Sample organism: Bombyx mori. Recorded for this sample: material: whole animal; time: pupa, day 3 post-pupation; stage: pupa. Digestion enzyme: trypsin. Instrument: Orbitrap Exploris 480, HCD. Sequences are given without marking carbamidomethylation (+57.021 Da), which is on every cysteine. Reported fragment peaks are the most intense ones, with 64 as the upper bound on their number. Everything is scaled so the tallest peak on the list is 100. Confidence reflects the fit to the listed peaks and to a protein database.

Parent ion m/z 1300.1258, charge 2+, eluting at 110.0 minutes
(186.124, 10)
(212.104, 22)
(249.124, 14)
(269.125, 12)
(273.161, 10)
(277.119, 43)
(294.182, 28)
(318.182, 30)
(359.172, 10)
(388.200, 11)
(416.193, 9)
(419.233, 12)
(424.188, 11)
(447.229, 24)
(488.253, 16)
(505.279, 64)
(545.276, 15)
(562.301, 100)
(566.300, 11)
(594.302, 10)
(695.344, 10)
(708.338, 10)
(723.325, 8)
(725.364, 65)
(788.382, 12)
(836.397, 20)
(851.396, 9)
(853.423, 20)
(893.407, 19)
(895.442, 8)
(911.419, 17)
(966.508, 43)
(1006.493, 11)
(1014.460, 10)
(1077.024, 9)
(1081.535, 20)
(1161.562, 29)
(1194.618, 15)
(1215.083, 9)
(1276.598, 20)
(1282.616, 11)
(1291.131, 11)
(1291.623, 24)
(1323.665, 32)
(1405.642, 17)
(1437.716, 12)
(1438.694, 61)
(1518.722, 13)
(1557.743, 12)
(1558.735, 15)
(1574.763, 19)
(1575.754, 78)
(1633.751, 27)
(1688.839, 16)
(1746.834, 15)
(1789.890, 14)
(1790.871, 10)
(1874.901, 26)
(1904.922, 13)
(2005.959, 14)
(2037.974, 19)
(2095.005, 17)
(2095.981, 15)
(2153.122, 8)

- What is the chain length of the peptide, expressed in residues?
  22 amino acid residues.

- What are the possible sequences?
  - GIFEFTDTIHN[Deamidated]EIDLQYGPNFK (99%)

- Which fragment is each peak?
  internal PN (212.104); internal FT (249.124); internal GPN (269.125); internal FE (277.119); y2 (294.182); b3 (318.182); internal PNF (359.172); internal GPNF (416.193); a4 (419.233); internal FEF (424.188); b4 (447.229); y4-NH3 (488.253); y4 (505.279); y5-NH3 (545.276); y5 (562.301); a5 (566.300); b5 (594.302); b6 (695.344); y6-NH3 (708.338); y6 (725.364); y13++ (788.382); y7-NH3 (836.397); y7 (853.423); b8-H2O (893.407); y15++ (895.442); b8 (911.419); y8 (966.508); b9-H2O (1006.493); y18++ (1077.024); y9 (1081.535); b10 (1161.562); y10 (1194.618); y20++ (1215.083); b11 (1276.598); prec-H2O++ (1291.131); prec-NH3++ (1291.623); y11 (1323.665); b12 (1405.642); y12 (1438.694); b13 (1518.722); y13-H2O (1557.743); y13-NH3 (1558.735); y13 (1575.754); b14 (1633.751); y14 (1688.839); b15 (1746.834); y15 (1789.890); b16 (1874.901); y16 (1904.922); y17 (2005.959); b17 (2037.974); b18 (2095.005)

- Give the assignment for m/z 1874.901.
  The peak at m/z 1874.901 is b16: the first 16 residues (GIFEFTDTIHNEIDLQ), charge 1+.